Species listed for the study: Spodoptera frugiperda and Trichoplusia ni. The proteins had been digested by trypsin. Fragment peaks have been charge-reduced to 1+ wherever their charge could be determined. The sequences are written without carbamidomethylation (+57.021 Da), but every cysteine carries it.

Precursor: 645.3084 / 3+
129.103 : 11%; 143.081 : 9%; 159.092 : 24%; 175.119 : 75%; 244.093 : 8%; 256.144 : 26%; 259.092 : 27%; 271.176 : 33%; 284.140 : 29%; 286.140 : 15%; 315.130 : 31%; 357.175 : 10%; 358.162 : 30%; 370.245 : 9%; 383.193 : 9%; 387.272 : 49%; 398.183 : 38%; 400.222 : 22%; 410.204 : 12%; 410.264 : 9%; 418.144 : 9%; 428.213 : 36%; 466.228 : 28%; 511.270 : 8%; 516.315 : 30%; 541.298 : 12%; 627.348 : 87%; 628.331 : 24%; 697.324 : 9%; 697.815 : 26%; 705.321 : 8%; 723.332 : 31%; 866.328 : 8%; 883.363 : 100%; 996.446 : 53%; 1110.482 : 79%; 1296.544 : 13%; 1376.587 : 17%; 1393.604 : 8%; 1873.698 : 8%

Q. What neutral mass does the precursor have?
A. The neutral mass is 1932.903 Da, from (m/z − 1.00728) × 3.

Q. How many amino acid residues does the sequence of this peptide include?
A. Its length is 17 residues.

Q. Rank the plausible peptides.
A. AAGDLIPWNICEQFGDK [0.99]

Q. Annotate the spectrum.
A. y4 = 466.228, y6 = 723.332, y7 = 883.363, y8 = 996.446, y9 = 1110.482, y11 = 1393.604, y11++ = 697.324, b2 = 143.081, b4 = 315.130, b5 = 428.213, b6 = 541.298, y1-H2O = 129.103, y6-H2O = 705.321, y7-NH3 = 866.328, y11-NH3 = 1376.587, b5-H2O = 410.204, a5 = 400.222, AGD internal = 244.093, PW-CO internal = 256.144, PW internal = 284.140, GDL internal = 286.140, AGDL internal = 357.175, PWN internal = 398.183, IPWN internal = 511.270, immonium W = 159.092